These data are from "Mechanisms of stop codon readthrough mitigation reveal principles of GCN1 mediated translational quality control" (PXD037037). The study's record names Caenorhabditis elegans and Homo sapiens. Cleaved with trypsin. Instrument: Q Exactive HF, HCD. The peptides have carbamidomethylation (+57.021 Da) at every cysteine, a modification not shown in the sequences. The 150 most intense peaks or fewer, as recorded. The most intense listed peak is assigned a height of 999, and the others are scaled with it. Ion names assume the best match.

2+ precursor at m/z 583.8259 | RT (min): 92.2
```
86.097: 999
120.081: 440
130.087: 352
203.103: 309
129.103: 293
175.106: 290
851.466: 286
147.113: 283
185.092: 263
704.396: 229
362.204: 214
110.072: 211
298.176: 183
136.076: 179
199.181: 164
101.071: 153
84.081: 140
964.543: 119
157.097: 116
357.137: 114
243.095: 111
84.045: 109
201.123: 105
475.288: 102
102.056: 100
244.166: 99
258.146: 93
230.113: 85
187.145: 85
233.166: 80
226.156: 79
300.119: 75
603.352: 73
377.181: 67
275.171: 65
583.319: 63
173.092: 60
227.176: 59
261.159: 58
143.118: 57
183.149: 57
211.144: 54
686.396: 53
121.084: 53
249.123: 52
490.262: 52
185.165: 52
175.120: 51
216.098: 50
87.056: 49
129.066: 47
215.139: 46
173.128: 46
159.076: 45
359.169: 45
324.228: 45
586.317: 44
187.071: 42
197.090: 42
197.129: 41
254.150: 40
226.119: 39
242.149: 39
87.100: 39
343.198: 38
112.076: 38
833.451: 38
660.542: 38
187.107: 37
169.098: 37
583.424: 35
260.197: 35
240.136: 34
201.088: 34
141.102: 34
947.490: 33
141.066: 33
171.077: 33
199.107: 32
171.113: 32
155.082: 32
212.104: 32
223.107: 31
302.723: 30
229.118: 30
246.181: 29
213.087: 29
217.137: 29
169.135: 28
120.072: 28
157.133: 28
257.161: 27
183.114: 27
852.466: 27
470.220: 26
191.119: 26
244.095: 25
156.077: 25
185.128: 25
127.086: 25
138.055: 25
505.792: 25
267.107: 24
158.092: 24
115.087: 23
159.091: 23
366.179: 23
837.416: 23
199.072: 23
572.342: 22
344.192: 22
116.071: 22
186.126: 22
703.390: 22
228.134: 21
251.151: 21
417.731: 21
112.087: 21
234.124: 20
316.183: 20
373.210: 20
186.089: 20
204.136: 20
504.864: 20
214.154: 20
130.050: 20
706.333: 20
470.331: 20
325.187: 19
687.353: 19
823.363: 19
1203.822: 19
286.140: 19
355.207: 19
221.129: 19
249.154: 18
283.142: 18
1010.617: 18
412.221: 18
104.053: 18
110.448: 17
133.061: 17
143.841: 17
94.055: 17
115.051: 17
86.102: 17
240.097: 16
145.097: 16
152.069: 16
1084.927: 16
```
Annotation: 84.045 immonium Q-NH3, 84.081 immonium K-NH3, 86.097 immonium L/I, 87.100 immonium L/I M+1, 101.071 immonium Q, 120.081 immonium F, 121.084 immonium F M+1, 129.103 y1-H2O, 130.087 y1-NH3, 147.113 y1, 173.128 internal LS-CO, 175.106 a2, 183.114 internal LS-H2O, 185.092 b2-H2O, 187.145 internal TI-CO, 197.129 internal TI-H2O, 201.123 internal LS, 203.103 b2, 212.104 internal TQ-H2O, 214.154 internal QL-CO, 215.139 internal TI, 216.098 internal SQ, 221.129 internal FT-CO, 230.113 internal TQ, 233.166 internal IF-CO, 242.149 internal QL, 249.123 internal FT, 257.161 y2-H2O, 258.146 y2-NH3, 261.159 internal IF, 275.171 y2, 298.176 b3-H2O, 316.183 b3, 325.187 internal TQL-H2O, 343.198 internal TQL, 344.192 y3-H2O, 359.169 internal FTQ-H2O, 362.204 y3, 377.181 internal FTQ, 475.288 y4, 586.317 y5-NH3, 603.352 y5, 704.396 y6, 833.451 y7-H2O, 851.466 y7, 852.466 y7 M+1, 964.543 y8
Rank 1: TTIFTQLSQK
Chance of being right: 99%
Modifications: none; Formula: C52H87N13O17; Monoisotopic mass: 1165.6343 Da; Bond coverage: 8 of 9; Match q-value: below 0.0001; Source protein: ADP-ribosylation factor-related protein 1 (CELE_R186.3, Q22013); Protein positions: 52-61; Taxon: Caenorhabditis elegans; Neutral mass: 1165.637 Da; Order not fixed by the main ion series: none